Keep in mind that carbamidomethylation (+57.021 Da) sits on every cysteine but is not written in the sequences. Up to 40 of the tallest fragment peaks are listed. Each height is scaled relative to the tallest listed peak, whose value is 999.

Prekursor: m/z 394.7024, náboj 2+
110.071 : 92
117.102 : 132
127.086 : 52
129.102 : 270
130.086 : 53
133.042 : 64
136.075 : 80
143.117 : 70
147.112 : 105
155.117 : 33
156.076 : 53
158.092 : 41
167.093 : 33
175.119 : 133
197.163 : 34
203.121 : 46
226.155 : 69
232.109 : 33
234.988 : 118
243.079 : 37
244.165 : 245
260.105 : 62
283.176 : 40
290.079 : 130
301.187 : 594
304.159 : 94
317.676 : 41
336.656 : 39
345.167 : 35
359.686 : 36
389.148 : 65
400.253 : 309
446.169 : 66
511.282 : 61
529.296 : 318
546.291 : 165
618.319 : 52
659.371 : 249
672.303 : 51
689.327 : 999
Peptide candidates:
1) VCEVGPK (confidence 99%)
PTMs: only the fixed ones
Chemical formula: C33H57N9O11S
Calculated mass: 787.3898 Da
Mass error: +0.5 ppm
Share of listed intensity explained: 69%
Backbone bonds with an ion: 6 of 6
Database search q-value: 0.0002
Marked peaks: y6 689.327; y3 301.187; y5 529.296; y4 400.253; y1-H2O 129.102; y2 244.165; int(CE) 290.079; y1 147.112; y2-H2O 226.155; int(CEVG) 446.169; b3 389.148; Imm-C(cam) 133.042; b2 260.105; y5-H2O 511.282; y1-NH3 130.086; y6-NH3 672.303; y3-H2O 283.176; y6-NH3++ 336.656; y6++ 345.167; a2 232.109

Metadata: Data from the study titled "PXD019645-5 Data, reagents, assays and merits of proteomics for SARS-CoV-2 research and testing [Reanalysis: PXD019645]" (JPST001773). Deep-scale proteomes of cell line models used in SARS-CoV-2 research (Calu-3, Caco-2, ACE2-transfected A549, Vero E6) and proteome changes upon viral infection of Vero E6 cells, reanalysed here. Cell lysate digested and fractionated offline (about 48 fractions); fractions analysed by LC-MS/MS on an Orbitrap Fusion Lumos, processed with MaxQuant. The digesting enzyme was trypsin. Run on Orbitrap Fusion Lumos.